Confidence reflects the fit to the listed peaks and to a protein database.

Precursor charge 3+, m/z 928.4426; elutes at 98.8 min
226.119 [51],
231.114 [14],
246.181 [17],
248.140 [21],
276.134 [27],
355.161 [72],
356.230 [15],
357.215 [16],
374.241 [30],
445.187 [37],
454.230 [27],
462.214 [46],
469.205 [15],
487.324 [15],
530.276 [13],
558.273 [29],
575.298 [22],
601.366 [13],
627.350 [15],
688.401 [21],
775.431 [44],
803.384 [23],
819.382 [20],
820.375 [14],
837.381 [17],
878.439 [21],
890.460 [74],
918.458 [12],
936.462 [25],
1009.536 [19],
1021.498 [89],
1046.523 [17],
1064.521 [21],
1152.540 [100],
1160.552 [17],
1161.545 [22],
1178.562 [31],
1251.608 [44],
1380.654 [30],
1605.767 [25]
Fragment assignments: 226.119 internal-PQ; 246.181 y2; 248.140 a2; 276.134 b2; 355.161 internal-PQE; 356.230 y3-H2O; 357.215 y3-NH3; 374.241 y3; 445.187 b3-NH3; 454.230 internal-PQEV; 462.214 b3; 469.205 internal-NPQE; 487.324 y4; 558.273 b4-NH3; 575.298 b4; 601.366 y5; 688.401 y6; 775.431 y7; 803.384 y14^2; 819.382 b6-H2O; 820.375 b6-NH3; 890.460 y8; 918.458 b7-H2O; 936.462 b7; 1021.498 y9; 1064.521 b8; 1152.540 y10; 1160.552 b9-H2O; 1178.562 b9; 1251.608 y11; 1380.654 y12; 1605.767 y14
Assignment: QFWIFDVQNPQEVMMN[Deamidated]SSNIQVK - 99%
Formula: C124H187N31O38S2
Theoretical neutral mass: 2782.3095 Da
Explained intensity: 88%
Protein match: Platelet glycoprotein 4 (CD36, P16671)
Observed mass: 2782.306 Da
Order taken from the database: Q1-F2, F5-V7, P10-Q11, V22-K23

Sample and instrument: The sample material stems from Homo sapiens. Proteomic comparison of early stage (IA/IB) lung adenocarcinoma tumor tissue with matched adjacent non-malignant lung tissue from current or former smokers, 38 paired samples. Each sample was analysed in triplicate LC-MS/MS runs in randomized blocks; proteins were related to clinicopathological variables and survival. Recorded for this sample: material: lung tissue; clinical group: adjacent non-malignant lung tissue; method: nanoLC-MS/MS, Q Exactive Plus, data-dependent, label-free. Enzyme: trypsin. MS/MS fragmentation: HCD.